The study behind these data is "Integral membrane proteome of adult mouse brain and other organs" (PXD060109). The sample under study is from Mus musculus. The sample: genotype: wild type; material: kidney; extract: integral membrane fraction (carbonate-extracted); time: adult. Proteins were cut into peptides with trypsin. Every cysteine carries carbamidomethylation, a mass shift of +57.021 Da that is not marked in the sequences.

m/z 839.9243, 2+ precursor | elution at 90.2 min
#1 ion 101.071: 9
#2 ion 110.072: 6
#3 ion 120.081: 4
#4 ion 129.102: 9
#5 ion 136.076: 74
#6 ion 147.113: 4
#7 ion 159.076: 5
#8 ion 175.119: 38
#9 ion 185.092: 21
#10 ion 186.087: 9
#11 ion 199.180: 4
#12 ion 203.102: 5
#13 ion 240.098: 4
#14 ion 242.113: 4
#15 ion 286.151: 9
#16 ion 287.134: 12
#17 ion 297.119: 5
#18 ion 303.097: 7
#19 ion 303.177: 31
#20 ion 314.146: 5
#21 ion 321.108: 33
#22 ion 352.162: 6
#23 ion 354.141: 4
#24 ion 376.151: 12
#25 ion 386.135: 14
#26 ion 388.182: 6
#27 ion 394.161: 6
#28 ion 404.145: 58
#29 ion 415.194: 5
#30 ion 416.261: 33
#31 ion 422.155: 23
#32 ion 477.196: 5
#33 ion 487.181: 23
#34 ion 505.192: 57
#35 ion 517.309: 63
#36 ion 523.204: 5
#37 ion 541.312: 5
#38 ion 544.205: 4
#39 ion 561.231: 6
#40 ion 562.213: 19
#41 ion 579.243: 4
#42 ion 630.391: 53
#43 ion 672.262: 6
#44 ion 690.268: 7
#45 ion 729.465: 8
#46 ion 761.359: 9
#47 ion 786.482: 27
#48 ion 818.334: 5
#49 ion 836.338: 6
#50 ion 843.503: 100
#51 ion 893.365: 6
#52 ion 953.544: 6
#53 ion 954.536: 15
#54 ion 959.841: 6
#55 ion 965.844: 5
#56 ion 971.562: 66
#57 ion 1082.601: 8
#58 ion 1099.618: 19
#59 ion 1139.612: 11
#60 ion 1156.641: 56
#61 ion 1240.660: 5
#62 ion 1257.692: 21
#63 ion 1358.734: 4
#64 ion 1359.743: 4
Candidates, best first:
- (fo)-EYTTGQQGGVLTLQR [85%]
Molecular formula: C71H115N21O26; Theoretical neutral mass: 1677.8322 Da; Precursor mass error: +1.1 ppm; Matched intensity: 87%; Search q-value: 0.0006; Neutral mass: 1677.834 Da; Residues the ladder does not order: E1-Y2
Marked peaks:
- 101.071: imm(Q)
- 136.076: imm(Y)
- 159.076: int. TG
- 175.119: y_1
- 185.092: int. TT-H2O
- 186.087: int. GQ
- 203.102: int. TT
- 286.151: y_2-NH3
- 287.134: int. TGQ
- 303.097: b_2-H2O
- 303.177: y_2
- 314.146: int. GQQ
- 321.108: b_2
- 388.182: int. TTGQ
- 394.161: a_3
- 404.145: b_3-H2O
- 415.194: int. TGQQ
- 416.261: y_3
- 422.155: b_3
- 505.192: b_4-H2O
- 517.309: y_4
- 523.204: b_4
- 541.312: y_10-H2O++
- 562.213: b_5-H2O
- 630.391: y_5
- 690.268: b_6-H2O
- 729.465: y_6
- 786.482: y_7
- 818.334: b_7-H2O
- 836.338: b_7
- 843.503: y_8
- 893.365: b_8
- 953.544: y_9-H2O
- 954.536: y_9-NH3
- 971.562: y_9
- 1082.601: y_10-NH3
- 1099.618: y_10
- 1139.612: y_11-NH3
- 1156.641: y_11
- 1240.660: y_12-NH3
- 1257.692: y_12
- 1358.734: y_13
- 1359.743: y_13 isotope